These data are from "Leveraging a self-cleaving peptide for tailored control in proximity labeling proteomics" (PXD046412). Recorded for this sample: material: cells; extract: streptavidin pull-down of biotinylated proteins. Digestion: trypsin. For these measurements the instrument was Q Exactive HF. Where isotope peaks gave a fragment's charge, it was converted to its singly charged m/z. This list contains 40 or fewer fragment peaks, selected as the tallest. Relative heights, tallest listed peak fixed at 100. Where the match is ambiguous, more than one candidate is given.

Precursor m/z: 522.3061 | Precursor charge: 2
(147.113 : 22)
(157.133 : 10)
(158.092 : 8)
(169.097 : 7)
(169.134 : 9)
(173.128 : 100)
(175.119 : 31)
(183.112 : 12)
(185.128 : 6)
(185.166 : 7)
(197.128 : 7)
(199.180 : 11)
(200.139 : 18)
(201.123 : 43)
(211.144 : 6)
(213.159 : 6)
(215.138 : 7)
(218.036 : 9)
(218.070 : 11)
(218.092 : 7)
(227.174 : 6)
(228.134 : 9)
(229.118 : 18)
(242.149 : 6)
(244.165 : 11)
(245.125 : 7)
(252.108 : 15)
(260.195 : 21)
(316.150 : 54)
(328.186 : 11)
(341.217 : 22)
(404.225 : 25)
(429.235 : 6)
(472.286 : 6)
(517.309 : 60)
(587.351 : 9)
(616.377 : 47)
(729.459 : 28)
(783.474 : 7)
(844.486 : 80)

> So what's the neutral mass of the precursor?
A neutral mass of 1042.598 Da follows from (m/z − 1.00728) × 2.

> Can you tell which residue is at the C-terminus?
That is lysine (K).

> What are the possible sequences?
AKDLLQDLK (highly likely, 95%)

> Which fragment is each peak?
147.11 y1
183.11 b2-NH3
200.14 b2
260.20 y2
616.38 y5
729.46 y6
844.49 y7